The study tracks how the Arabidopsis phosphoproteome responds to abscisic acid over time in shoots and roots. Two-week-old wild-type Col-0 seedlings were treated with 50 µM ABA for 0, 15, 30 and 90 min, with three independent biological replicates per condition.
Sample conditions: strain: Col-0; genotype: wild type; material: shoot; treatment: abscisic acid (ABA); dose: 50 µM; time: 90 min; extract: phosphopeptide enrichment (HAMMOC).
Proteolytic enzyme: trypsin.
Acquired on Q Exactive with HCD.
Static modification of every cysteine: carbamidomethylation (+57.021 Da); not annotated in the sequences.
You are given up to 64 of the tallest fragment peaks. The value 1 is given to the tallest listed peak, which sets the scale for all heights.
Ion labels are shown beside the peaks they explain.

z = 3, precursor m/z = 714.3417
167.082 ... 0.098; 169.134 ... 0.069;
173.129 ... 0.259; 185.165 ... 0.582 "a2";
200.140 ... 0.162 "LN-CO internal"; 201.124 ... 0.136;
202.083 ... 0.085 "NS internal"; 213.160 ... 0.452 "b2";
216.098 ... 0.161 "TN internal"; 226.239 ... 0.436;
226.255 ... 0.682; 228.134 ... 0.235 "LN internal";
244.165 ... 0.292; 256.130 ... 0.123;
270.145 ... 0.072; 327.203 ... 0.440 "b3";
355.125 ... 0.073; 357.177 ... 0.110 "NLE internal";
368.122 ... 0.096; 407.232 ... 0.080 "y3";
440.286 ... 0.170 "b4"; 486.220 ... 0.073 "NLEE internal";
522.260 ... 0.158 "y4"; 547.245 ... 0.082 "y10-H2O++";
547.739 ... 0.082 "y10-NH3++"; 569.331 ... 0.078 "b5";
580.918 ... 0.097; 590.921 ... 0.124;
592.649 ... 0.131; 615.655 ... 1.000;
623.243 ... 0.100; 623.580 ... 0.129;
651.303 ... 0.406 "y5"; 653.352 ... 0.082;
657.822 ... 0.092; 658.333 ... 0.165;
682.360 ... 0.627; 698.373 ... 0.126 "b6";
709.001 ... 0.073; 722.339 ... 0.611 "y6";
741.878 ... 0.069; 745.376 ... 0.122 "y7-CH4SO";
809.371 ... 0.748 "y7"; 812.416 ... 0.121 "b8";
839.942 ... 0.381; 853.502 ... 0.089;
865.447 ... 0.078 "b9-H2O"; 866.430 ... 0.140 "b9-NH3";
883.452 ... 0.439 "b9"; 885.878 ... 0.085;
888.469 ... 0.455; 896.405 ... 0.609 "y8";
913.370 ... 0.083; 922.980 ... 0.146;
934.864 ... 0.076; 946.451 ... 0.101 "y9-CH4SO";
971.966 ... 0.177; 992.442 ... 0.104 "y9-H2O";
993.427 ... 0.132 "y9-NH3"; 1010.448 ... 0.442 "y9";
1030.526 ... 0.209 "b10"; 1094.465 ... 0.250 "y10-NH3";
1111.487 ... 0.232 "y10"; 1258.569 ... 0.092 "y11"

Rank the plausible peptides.
VLNLEEGGAFTNSSAEDM[+15.9949]LK (confident, 99%)

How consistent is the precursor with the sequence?
The m/z should be 714.3404 in theory, so the error is +1.8 ppm.